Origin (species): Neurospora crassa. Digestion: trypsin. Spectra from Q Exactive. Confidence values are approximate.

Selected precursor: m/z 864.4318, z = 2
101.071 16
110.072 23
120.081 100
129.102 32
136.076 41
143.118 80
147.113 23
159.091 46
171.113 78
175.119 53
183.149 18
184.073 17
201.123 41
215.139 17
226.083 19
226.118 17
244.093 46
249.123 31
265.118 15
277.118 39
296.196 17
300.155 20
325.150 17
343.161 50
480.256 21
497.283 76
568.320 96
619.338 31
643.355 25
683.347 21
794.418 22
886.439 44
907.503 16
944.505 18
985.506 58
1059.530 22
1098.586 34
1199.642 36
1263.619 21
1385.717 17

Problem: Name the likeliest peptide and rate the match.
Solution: QDVWTIVNEAAAASPR
Est. probability: 0.90
Next best: none

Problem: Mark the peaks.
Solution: a1 101.071, imm W 159.091, y1 175.119, b2-H2O 226.083, b2 244.093, b3-H2O 325.150, b3 343.161, y7 643.355, y9 886.439, y10 985.506, y11 1098.586, y12 1199.642, y13 1385.717

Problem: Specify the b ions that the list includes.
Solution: b2 and b3.